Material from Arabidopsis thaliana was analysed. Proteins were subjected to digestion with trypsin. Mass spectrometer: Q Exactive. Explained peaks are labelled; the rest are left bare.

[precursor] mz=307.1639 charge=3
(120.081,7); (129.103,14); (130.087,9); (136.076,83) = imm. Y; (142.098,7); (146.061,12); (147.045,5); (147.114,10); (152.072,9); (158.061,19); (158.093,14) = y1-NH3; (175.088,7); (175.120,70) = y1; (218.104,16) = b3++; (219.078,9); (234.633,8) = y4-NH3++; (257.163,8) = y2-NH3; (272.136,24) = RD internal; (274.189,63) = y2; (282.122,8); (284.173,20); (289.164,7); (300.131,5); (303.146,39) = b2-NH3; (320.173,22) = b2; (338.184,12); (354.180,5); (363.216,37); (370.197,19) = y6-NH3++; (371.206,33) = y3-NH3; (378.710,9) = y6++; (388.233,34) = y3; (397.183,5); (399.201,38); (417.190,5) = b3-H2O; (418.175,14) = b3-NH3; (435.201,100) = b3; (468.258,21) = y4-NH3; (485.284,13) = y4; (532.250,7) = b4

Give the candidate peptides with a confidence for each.
YRDPNVR (almost certain, 99%)

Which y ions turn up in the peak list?
y1, y2, y3, y4 and y6.

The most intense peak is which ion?
The annotation at m/z 435.201 is b3, which stands for the first 3 residues (YRD), charge 1+.

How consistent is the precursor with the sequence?
The theoretical m/z is 307.1630, which gives an error of +2.9 ppm.

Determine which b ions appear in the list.
b2, b3 and b4.